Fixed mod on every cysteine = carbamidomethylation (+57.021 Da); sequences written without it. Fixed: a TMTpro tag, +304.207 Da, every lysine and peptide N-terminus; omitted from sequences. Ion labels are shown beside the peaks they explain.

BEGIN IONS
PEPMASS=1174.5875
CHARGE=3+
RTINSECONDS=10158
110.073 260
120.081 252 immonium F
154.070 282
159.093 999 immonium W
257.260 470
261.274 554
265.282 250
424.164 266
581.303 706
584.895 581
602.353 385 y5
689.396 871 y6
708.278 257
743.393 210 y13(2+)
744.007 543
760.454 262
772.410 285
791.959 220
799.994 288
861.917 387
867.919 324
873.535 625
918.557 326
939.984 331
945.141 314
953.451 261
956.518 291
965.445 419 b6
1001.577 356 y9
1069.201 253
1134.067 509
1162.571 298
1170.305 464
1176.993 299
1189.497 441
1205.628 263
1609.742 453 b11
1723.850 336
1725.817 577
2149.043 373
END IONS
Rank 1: EDSSNQPVFDWIEANLNEQQIASNTLVR (confidence 0.60) / something else (confidence 0.40)
Neutral mass: 3520.741 Da

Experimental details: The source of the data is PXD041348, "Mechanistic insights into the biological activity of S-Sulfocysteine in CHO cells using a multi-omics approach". Organism: Cricetulus griseus. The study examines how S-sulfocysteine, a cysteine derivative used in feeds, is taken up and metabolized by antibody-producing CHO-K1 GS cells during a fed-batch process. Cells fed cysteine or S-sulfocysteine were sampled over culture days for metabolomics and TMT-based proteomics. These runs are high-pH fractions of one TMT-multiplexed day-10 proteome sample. Sample details: run type: fraction series; strain: CHO-K1 GS; material: cells; extract: tryptic peptides, high pH reversed-phase fraction; fraction: fraction 3. The digestion used trypsin. These spectra were measured on timsTOF Pro.